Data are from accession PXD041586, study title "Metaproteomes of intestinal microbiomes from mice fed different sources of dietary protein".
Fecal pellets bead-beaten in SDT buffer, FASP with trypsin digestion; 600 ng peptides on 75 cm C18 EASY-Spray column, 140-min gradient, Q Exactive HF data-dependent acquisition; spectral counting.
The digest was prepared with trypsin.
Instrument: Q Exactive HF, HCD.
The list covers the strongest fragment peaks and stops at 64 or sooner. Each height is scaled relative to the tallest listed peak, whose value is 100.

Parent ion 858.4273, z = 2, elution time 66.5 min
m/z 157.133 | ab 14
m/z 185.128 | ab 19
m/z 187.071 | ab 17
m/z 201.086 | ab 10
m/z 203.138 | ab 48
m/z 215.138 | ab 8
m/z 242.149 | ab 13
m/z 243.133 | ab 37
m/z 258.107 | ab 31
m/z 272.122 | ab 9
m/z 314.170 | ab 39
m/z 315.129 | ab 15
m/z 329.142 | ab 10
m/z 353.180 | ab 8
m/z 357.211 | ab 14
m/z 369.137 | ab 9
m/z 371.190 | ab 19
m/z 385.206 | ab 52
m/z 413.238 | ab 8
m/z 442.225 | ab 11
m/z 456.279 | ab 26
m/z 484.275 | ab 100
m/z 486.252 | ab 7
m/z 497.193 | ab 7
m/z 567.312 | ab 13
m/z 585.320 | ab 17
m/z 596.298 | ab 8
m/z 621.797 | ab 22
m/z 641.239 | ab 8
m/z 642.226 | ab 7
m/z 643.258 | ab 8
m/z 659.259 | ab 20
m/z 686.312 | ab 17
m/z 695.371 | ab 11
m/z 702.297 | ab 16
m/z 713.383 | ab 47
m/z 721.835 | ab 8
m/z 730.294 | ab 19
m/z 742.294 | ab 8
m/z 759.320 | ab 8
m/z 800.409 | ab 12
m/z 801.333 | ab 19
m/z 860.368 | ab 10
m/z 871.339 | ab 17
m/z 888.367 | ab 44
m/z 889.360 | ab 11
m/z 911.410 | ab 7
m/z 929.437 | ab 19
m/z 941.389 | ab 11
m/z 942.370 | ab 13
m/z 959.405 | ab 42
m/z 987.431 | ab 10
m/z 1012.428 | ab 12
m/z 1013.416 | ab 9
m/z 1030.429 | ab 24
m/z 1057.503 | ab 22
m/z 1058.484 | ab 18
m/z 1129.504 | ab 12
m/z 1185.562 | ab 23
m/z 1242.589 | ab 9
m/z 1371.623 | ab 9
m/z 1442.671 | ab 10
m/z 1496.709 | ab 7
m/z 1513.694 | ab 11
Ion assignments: {"203.138": "y2", "243.133": "b2", "314.170": "b3", "385.206": "b4", "484.275": "b5", "585.320": "b6", "713.383": "b7", "800.409": "b8", "929.437": "b9", "1057.503": "b10", "1185.562": "b11", "1242.589": "b12", "1371.623": "b13", "1442.671": "b14", "1513.694": "b15", "185.128": "y2-H2O", "567.312": "b6-H2O", "695.371": "b7-H2O", "215.138": "a2", "357.211": "a4", "456.279": "a5", "187.071": "internal GE", "201.086": "internal EA", "242.149": "internal AAV", "258.107": "internal EQ", "272.122": "internal EAA", "315.129": "internal QGE", "329.142": "internal GEAA", "371.190": "internal EAAV"}
Top hit: LEAAVTQSEQQGEAALA
Estimated confidence: 99%
Modifications: none | Explained intensity: 58% | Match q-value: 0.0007 | Peptide ends: one end was not made by the enzyme